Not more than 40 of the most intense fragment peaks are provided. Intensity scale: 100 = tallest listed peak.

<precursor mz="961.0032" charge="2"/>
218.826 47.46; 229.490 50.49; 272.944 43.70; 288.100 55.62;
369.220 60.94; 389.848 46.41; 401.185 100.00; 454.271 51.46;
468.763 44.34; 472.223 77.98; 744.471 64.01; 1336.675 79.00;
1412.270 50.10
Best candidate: [+42.0106]-MNIAIDEYGQPFVILR
Estimated probability: 90%
Elemental formula: C88H137N21O25S; Mass error: +5.4 ppm; Matched intensity: 49%; Cleavages seen: 5 of 15; Measured neutral mass: 1919.992 Da; Residues the ladder does not order: M1-N2, D6-Q10, P11-R16
Matched peaks: [(288.100, "b2"), (401.185, "b3"), (472.223, "b4"), (744.471, "y6"), (1336.675, "y11")]

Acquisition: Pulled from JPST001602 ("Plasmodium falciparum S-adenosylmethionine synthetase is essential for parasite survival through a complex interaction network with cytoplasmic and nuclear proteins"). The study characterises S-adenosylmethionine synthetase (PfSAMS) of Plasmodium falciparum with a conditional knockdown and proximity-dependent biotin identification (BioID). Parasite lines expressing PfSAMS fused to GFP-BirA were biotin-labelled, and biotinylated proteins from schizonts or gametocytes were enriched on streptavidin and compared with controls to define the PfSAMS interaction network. Recorded for this sample: organism: Plasmodium falciparum; strain: NF54; extract: streptavidin pull-down of biotinylated proteins; method: nanoLC-MS/MS Orbitrap Exploris 480 DDA positive mode. Proteolytic enzyme: trypsin. Method used for fragmentation: HCD.